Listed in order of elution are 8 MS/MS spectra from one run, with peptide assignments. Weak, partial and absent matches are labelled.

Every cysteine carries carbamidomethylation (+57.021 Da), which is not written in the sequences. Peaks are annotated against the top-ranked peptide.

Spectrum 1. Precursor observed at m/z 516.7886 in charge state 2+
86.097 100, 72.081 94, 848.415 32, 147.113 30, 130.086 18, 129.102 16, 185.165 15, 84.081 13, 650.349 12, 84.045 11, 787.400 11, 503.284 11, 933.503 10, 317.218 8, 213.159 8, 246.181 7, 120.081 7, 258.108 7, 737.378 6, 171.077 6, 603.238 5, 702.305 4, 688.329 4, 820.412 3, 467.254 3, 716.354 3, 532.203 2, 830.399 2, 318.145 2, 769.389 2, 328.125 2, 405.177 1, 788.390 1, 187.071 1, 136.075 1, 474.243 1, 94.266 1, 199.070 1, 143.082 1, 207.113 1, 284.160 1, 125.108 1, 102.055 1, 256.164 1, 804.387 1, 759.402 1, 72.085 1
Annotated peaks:
- 86.097: imm(L/I)
- 72.081: imm(V)
- 147.113: y1
- 130.086: y1-NH3
- 129.102: y1-H2O
- 185.165: a2
- 84.081: imm(K-NH3)
- 650.349: y6
- 84.045: imm(E-H2O)
- 787.400: b8
- 503.284: y5
- 933.503: y9
- 317.218: y3
- 213.159: b2
- 246.181: y2
- 120.081: imm(F)
- 258.108: internal GEA
- 737.378: y7
- 171.077: internal T[-18.0106]S
- 820.412: y8
- 467.254: y9++
- 716.354: b7
- 318.145: internal T[-18.0106]SF
- 769.389: b8-H2O
- 405.177: internal FGEA
- 187.071: internal GE
- 143.082: internal T[-18.0106]S-CO
- 284.160: internal LT[-18.0106]S
- 102.055: imm(E)
- 759.402: a8
Matches:
- VLT[-18.0106]SFGEAVK - 90%
Chemical formula: C48H77N11O14
Monoisotopic mass: 1031.5651 Da
Residues the ladder does not order: G6-E7

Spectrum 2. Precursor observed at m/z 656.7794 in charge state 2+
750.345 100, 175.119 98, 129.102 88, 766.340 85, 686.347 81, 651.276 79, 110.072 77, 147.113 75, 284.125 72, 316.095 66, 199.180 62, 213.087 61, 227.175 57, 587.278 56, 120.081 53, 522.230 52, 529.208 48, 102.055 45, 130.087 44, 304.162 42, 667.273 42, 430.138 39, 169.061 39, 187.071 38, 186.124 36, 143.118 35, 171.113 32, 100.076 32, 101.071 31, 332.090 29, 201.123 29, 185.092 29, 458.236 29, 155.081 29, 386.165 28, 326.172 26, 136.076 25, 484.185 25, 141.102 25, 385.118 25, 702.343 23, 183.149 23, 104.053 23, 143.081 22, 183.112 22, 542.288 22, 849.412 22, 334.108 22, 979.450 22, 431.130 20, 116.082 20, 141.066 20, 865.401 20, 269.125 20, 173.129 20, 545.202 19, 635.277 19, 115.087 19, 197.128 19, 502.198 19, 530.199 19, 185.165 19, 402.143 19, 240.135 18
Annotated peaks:
- 175.119: y1
- 766.340: y6
- 316.095: b3-H2O
- 529.208: b5-H2O
- 102.055: a1
- 304.162: y2
- 667.273: y5
- 430.138: b4-H2O
- 169.061: b2-H2O
- 187.071: b2
- 104.053: imm(M)
- 334.108: b3
- 979.450: y8
- 865.401: y7
Matches:
- EGM[+15.9949]NVVEAM[+31.9898]ER - 85%
Chemical formula: C50H85N15O22S2
Monoisotopic mass: 1311.5435 Da
Residues the ladder does not order: E1-G2, E7-M9

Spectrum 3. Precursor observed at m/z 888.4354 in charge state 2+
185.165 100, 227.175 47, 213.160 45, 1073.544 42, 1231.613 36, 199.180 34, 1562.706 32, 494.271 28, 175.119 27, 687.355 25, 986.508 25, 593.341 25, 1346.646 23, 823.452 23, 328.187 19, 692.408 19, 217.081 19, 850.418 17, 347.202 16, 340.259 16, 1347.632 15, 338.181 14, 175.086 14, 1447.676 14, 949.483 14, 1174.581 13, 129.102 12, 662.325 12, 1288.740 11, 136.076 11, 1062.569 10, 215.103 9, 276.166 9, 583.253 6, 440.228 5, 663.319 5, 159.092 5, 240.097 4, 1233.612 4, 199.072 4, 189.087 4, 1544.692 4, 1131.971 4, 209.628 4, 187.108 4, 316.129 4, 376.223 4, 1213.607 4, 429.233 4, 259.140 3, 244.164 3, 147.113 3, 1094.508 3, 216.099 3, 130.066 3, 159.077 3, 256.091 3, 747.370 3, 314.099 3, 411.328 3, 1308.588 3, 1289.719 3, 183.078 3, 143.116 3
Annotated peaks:
- 185.165: a2
- 213.160: b2
- 1073.544: y9
- 1231.613: y11
- 1562.706: y14
- 494.271: y4
- 175.119: y1
- 986.508: y8
- 593.341: y5
- 1346.646: y12
- 823.452: y7
- 328.187: b3
- 692.408: y6
- 217.081: internal DT
- 347.202: y3
- 1447.676: y13
- 1174.581: y10
- 136.076: imm(Y)
- 215.103: internal VD
- 276.166: y2
- 199.072: internal DT-H2O
- 189.087: internal TS
- 1544.692: y14-H2O
- 187.108: internal VD-CO
- 1213.607: y11-H2O
- 429.233: b4
- 259.140: y2-NH3
- 159.077: internal GT
Matches:
- LVDTDGTSYMVVFATR selected as M+1 - 99%
Chemical formula: C78H123N19O26S
Monoisotopic mass: 1773.8607 Da
Species: Taeniopygia guttata
Residues the ladder does not order: L1-V2

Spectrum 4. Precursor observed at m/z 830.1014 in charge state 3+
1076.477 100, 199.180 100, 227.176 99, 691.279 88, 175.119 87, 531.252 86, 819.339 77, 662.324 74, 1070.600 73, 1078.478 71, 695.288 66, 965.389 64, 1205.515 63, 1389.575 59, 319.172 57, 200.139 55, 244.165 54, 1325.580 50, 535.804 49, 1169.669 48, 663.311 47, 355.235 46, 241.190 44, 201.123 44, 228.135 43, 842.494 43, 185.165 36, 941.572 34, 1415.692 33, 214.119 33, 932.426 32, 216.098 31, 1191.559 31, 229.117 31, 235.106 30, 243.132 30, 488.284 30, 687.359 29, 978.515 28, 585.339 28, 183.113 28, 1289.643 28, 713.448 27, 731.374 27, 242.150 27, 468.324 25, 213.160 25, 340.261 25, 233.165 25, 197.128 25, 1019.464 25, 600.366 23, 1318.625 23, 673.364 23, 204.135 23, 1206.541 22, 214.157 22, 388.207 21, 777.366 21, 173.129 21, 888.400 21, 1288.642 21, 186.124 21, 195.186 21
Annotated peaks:
- 1076.477: y10
- 691.279: y6
- 175.119: y1
- 531.252: y5
- 819.339: y7
- 1070.600: b9
- 1205.515: y11
- 319.172: y3
- 535.804: b9++
- 1169.669: b10
- 842.494: b7
- 941.572: b8
- 932.426: y8
- 585.339: b10++
- 713.448: b6
- 1019.464: y9
- 600.366: b5
- 1318.625: y12
- 388.207: b3
Matches:
- LHHVLLEVEVLEGSLQCPDSGR selected as M+1 - 90%
Chemical formula: C107H175N31O35S
Monoisotopic mass: 2486.2588 Da
Species: Taeniopygia guttata
Residues the ladder does not order: L1-H3, V4-L5, P18-D19, S20-G21

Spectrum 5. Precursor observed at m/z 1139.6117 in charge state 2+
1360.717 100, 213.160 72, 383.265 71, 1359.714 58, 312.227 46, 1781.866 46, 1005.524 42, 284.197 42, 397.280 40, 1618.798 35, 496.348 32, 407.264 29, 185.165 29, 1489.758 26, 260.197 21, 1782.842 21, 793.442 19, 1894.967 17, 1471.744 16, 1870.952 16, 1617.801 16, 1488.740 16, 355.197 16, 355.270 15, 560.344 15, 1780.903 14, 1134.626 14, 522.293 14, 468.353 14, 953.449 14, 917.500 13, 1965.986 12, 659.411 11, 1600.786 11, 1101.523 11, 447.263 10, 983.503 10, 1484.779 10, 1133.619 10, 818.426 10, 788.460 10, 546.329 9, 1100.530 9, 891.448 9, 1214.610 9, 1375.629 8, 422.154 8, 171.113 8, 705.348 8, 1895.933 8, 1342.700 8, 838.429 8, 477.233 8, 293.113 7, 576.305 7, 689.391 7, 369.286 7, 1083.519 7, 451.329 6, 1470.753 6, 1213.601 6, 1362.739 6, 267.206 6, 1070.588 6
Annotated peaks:
- 1360.717: y12 13C
- 213.160: b2
- 383.265: b4
- 1359.714: y12
- 312.227: b3
- 1005.524: y9
- 284.197: internal LVA
- 397.280: internal LVAL
- 1618.798: y14 13C
- 496.348: b5
- 407.264: y3
- 185.165: a2
- 260.197: y2
- 793.442: y7
- 1617.801: y14
- 355.197: internal PEK
- 355.270: a4
- 1134.626: y10 13C
- 522.293: y4
- 468.353: a5
- 917.500: b8
- 659.411: b6
- 1600.786: y14-NH3
- 447.263: internal VALY
- 1133.619: y10
- 788.460: b7
- 891.448: y8-NH3
- 422.154: internal YEE
- 171.113: internal VA
- 477.233: internal ALYE
- 293.113: internal YE
- 689.391: y6-NH3
- 1470.753: y13-H2O
Matches:
- VLVALYEEPEKPDSALDFLK selected as M+2 - 99%
Chemical formula: C106H166N22O33
Monoisotopic mass: 2275.1988 Da
Species: Taeniopygia guttata
Residues the ladder does not order: V1-L2, P9-E10, P12-D13, S14-L16, L19-K20

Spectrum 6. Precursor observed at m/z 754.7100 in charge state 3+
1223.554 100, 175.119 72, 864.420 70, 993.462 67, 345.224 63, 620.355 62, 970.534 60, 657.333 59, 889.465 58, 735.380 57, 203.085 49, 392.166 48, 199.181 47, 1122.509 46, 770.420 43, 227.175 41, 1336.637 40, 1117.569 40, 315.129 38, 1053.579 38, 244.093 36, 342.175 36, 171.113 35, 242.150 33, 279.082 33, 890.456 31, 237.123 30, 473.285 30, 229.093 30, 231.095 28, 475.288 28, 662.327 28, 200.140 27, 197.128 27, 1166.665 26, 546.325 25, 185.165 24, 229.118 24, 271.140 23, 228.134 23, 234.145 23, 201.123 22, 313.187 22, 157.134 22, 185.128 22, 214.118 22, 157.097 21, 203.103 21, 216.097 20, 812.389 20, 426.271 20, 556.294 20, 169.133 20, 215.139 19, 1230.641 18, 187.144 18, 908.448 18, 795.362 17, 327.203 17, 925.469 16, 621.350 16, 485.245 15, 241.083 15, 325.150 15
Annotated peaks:
- 1223.554: y10
- 175.119: y1
- 864.420: y7
- 993.462: y8
- 345.224: y3
- 620.355: y5
- 735.380: y6
- 1122.509: y9
- 1336.637: y11
- 315.129: internal NEA
- 342.175: internal LNN
- 473.285: y4
- 271.140: b3
- 157.097: b2
- 812.389: b8
- 908.448: b9-NH3
- 795.362: b8-NH3
- 925.469: b9
Matches:
- GVNEALNNLLTEEEDFQGLR selected as M+1 - 98%
Chemical formula: C96H153N27O36
Monoisotopic mass: 2260.0972 Da
Species: Taeniopygia guttata
Residues the ladder does not order: G1-V2, E4-N8, G18-L19

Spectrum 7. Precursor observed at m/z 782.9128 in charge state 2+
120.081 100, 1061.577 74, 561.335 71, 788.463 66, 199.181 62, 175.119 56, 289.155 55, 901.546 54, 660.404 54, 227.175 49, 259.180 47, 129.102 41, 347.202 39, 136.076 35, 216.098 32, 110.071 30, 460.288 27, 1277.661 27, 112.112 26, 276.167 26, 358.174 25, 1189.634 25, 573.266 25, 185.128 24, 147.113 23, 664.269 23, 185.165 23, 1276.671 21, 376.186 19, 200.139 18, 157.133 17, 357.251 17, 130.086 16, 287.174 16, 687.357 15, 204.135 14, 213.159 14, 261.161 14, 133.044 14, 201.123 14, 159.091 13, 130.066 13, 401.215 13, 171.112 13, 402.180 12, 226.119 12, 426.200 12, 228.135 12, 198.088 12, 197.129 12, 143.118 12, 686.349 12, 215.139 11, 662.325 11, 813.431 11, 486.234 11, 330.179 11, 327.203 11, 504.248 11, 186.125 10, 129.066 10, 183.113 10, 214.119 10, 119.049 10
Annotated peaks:
- 120.081: imm(F)
- 1061.577: y9
- 561.335: y5
- 788.463: y7
- 175.119: y1
- 289.155: b2
- 901.546: y8
- 660.404: y6
- 347.202: y3
- 216.098: internal SQ
- 460.288: y4
- 276.167: y2
- 358.174: b3-H2O
- 1189.634: y10
- 185.128: internal LA
- 664.269: b5
- 1276.671: y11
- 376.186: b3
- 200.139: internal QV-CO
- 157.133: internal LA-CO
- 261.161: a2
- 133.044: imm(C(cam))
- 201.123: internal LS
- 402.180: internal QCL
- 228.135: internal QV
- 198.088: internal SQ-H2O
- 197.129: internal TL-H2O
- 215.139: internal TL
- 486.234: b4-H2O
- 330.179: y3-NH3
- 504.248: b4
- 183.113: internal LS-H2O
Matches:
- [+27.9949]-FLSQCLQVTLATR - 80%

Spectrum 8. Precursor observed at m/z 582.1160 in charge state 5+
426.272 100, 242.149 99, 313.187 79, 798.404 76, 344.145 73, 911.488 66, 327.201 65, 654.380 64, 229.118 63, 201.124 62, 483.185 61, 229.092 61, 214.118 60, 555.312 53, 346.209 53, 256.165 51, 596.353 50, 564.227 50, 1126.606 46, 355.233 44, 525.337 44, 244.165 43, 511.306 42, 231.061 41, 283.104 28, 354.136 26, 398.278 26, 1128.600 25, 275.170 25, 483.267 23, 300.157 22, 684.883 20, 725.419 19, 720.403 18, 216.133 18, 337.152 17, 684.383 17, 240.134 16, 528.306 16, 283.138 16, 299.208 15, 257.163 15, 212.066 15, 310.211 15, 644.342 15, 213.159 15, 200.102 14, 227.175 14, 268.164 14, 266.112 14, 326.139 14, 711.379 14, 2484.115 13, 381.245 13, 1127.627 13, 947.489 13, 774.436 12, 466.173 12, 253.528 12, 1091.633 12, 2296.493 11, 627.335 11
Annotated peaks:
- 426.272: b5
- 242.149: b3
- 313.187: b4
- 798.404: y7
- 344.145: internal DDL
- 911.488: y8
- 327.201: internal AAAL
- 654.380: b7
- 214.118: internal AAA
- 555.312: y10-NH3++
- 346.209: y3
- 256.165: internal AAL
- 596.353: y5
- 1126.606: y10
- 355.233: internal AALV
- 525.337: b6
- 398.278: a5
- 275.170: y2
- 483.267: y4
- 300.157: internal VEA
- 684.883: y13++ 13C
- 725.419: b8
- 684.383: y13++
- 200.102: internal AGA
- 711.379: y6
Matches:
- VAAALVEAANNVDDLAGALSKLSDLHAQK selected as M+2 - 90%
Chemical formula: C125H210N36O43
Monoisotopic mass: 2903.5352 Da
Residues the ladder does not order: V1-A3, A9-A16, G17-L19, S20-K21, Q28-K29

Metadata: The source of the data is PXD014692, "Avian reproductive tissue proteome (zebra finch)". The biological source of the sample is Taeniopygia guttata. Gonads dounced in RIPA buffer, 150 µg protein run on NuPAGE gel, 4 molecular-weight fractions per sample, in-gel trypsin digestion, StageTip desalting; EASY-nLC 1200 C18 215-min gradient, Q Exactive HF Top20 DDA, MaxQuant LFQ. The sample: run type: fraction series; extract: RIPA buffer protein extract, SDS-PAGE in-gel tryptic digest. For digestion, trypsin was used. Fragmentation: HCD.